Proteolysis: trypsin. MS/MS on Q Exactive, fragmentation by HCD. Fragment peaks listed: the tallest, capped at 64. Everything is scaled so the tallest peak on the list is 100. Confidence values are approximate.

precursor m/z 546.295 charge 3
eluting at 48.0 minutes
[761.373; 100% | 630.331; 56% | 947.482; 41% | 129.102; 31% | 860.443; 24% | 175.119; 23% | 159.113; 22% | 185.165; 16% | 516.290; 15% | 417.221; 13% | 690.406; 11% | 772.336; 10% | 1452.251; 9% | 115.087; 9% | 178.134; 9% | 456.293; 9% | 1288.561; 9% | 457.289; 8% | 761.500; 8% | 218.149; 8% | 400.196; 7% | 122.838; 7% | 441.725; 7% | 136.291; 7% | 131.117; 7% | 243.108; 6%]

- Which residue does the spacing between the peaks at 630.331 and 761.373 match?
  The gap comes to 131.042. The residue that fits is methionine (M), residue mass 131.040.

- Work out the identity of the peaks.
  175.119 y1 +R
417.221 y3 +NQ
516.290 y4 +V
630.331 y5 +N
761.373 y6 +M
860.443 y7 +V
947.482 y8 +S
456.293 b4
690.406 b6 +PH
400.196 y3-NH3
185.165 a2
243.108 NQ internal

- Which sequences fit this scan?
  * LVRSPHSVMNVNQR - 99%

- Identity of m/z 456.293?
  The ion b4 accounts for m/z 456.293: the first 4 residues (LVRS), charge 1+.

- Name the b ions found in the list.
  b4 and b6.